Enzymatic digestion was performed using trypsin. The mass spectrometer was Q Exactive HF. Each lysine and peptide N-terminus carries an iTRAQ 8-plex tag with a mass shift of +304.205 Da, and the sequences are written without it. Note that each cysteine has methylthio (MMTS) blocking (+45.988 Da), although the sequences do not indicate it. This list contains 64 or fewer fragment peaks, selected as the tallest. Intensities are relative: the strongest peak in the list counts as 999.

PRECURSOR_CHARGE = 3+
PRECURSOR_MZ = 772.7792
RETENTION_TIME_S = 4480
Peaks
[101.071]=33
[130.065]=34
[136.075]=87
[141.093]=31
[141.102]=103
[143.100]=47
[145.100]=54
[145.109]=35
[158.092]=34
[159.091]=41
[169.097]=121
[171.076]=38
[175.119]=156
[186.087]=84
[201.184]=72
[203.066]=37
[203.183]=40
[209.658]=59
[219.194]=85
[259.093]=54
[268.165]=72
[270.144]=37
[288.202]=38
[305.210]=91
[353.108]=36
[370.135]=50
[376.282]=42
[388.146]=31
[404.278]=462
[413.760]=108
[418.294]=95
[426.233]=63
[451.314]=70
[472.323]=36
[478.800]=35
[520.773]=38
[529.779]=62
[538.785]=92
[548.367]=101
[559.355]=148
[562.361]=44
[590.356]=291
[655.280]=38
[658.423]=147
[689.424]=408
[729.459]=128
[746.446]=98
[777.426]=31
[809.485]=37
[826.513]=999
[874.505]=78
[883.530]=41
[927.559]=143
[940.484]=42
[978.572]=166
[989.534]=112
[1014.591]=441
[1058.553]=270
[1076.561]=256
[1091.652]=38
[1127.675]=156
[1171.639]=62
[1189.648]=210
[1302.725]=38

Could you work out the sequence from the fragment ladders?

Given a precursor m/z of 772.7792 and a charge of 3+, the neutral mass equals 2315.316 Da.

With water plus a proton (19.018) as the starting point, the y ladder from the C-terminus reads:
y1 175.119: +156.101 = R
y2 288.202: +113.083 = L/I
y4 472.323: +184.121 = a gap that could be A + L/I
y5 559.355: +87.032 = S
y6 658.423: +99.068 = V
y7 729.459: +71.036 = A
y8 826.513: +97.054 = P
y9 927.559: +101.046 = T
y10 1014.591: +87.032 = S
y11 1127.675: +113.084 = L/I
Between the last y ion and the whole peptide (MH+): 1188.65 = a stretch of undetermined residues

Take a proton (1.007) as the start and read the b series from the N-terminus:
b1 404.278: +403.271 = V with the terminal +304.21
b2 590.356: +186.078 = W
b3 689.424: +99.068 = V
b4 746.446: +57.022 = G
b5 874.505: +128.059 = Q
b6 989.534: +115.029 = D
b7 1076.561: +87.027 = S
b8 1189.648: +113.087 = L/I
b9 1302.725: +113.077 = L/I

So far the sequence reads VWVGQDSLLSTPAVS{184.121}LR, with masses in place of the unread parts. Read L as L or I.

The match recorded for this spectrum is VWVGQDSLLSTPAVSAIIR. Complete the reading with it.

184.121: AI, 184.121 by calculation
Peptide mass: 2315.316 Da (calculated).

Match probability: 0.99
Peak labels: 175.119 y1 | 288.202 y2 | 472.323 y4 | 559.355 y5 | 658.423 y6 | 729.459 y7 | 826.513 y8 | 413.760 y8^2 | 927.559 y9 | 1014.591 y10 | 1127.675 y11 | 404.278 b1 | 590.356 b2 | 689.424 b3 | 746.446 b4 | 874.505 b5 | 989.534 b6 | 1076.561 b7 | 1189.648 b8 | 1302.725 b9 | 158.092 y1-NH3 | 809.485 y8-NH3 | 777.426 y15-NH3^2 | 1058.553 b7-H2O | 1171.639 b8-H2O | 376.282 a1 | 562.361 a2 | 141.102 int PA-CO | 169.097 int PA | 186.087 int GQ | 203.066 int DS | 268.165 int PAV | 270.144 int TPA | 388.146 int GQDS | 426.233 int PAVSA | 101.071 imm Q | 159.091 imm W | 305.210 tag ion